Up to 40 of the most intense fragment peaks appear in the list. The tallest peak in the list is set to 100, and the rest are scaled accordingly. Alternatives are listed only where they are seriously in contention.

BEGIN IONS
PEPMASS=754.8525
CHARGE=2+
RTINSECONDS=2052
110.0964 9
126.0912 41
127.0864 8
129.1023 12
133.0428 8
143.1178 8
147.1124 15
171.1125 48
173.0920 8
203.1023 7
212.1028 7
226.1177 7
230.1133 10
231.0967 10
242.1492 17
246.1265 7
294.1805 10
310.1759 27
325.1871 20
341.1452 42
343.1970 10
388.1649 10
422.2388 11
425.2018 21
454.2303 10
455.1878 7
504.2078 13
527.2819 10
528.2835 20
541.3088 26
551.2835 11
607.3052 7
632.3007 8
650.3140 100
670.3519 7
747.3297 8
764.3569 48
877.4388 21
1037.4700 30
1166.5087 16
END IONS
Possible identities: {"LGATEC(+57.02)INPQDYK": "secure"}
PTMs: carbamidomethylation on C6; Precursor mass error: -4.8 ppm; Bond coverage: 10 of 12; Observed mass: 1507.690 Da
Interpreted peaks:
129.1023  y1-H2O
133.0428  Imm-C(cam)
143.1178  a2
147.1124  y1
171.1125  b2
173.0920  int(AT)
203.1023  int(TE-CO)
212.1028  int(NP)
226.1177  int(PQ)
230.1133  int(GAT)
231.0967  int(TE)
242.1492  b3
310.1759  y2
325.1871  b4-H2O
341.1452  int(PQD)
343.1970  b4
388.1649  int(C(+57.02)IN)
425.2018  y3
454.2303  b5-H2O
455.1878  int(NPQD)
504.2078  int(TEC(+57.02)I)
632.3007  y5-H2O
650.3140  y5
747.3297  y6-NH3
764.3569  y6
877.4388  y7
1037.4700  y8
1166.5087  y9

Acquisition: Sample from Homo sapiens. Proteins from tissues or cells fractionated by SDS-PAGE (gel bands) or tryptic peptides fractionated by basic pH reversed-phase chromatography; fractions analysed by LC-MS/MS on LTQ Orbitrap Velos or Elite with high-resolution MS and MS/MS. Sample conditions: clinical group: histologically normal; time: adult; material: liver; extract: basic reversed-phase peptide fractionation; method: basic reversed-phase fractionation, LTQ Orbitrap Velos; fraction: 20. The peptide ions were fragmented by HCD.